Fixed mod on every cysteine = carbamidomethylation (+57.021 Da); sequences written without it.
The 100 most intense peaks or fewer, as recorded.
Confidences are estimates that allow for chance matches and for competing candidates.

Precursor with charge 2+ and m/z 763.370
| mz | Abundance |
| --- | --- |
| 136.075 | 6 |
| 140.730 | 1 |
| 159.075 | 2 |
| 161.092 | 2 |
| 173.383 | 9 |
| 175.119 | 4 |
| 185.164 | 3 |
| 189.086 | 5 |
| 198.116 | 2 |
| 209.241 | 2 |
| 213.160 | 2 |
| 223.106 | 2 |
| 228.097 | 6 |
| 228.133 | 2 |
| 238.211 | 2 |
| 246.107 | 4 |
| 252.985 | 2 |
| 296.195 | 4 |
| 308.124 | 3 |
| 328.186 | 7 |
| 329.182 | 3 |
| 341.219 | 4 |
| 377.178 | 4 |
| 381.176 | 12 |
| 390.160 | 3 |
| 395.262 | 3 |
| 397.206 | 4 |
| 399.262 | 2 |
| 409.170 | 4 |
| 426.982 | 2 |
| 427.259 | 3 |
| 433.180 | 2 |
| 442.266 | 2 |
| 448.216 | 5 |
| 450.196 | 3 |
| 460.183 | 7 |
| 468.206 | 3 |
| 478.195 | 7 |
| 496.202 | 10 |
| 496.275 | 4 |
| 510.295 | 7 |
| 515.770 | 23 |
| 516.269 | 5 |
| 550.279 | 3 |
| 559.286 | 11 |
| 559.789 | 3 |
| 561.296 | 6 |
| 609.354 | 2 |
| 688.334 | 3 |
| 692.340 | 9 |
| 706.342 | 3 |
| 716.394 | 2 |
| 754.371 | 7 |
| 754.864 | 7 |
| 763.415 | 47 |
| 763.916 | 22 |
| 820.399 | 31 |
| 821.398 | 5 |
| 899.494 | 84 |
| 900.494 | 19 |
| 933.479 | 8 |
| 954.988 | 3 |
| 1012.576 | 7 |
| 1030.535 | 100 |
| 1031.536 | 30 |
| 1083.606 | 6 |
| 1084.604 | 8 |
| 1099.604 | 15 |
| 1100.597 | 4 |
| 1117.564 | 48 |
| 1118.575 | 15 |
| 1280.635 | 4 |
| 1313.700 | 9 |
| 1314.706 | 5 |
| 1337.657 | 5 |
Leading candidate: TSGYSPIGAMLASDR
Match probability: 0.99
Theoretical neutral mass: 1524.7242 Da | Cleavages seen: 11 of 14 | Source protein: L-lysine--8-amino-7-oxononanoate transaminase (bioK1, A0A0D8FYE0) | Location: 286-300 | Neutral mass: 1524.725 Da
Matched peaks:
- y10+, 1030.535
- y11+, 1117.564
- y8+, 820.399
- y10+ isotope, 1031.536
- y10++, 515.770
- y11+ isotope, 1118.575
- a4+, 381.176
- y11++, 559.286
- b5+, 496.202
- y6+, 692.340
- y9+, 933.479
- b5-H2O+, 478.195
- prec-NH3++, 754.864
- prec-H2O++, 754.371
- Imm-Y, 136.075
- y5+, 561.296
- b3-H2O+, 228.097
- y13+, 1337.657
- y8+ isotope, 821.398
- y10++ isotope, 516.269
- y4+, 448.216
- b2+, 189.086
- b3+, 246.107
- b4+, 409.170
- y12+, 1280.635
- y3+, 377.178
- y1+, 175.119
- y11++ isotope, 559.789
- SGY internal, 308.124
- a5+, 468.206
- b7-H2O+, 688.334
- y11-H2O++, 550.279
- b7+, 706.342
- AS internal, 159.075
- a2+, 161.092

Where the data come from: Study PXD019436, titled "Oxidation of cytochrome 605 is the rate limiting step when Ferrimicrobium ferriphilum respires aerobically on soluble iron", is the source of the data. Organism(s): Ferrimicrobium acidiphilum DSM 19497. Experimental condition: strain: DSM 19497; material: cells. For digestion, trypsin was used. Instrument: Orbitrap Fusion (fragmentation by HCD).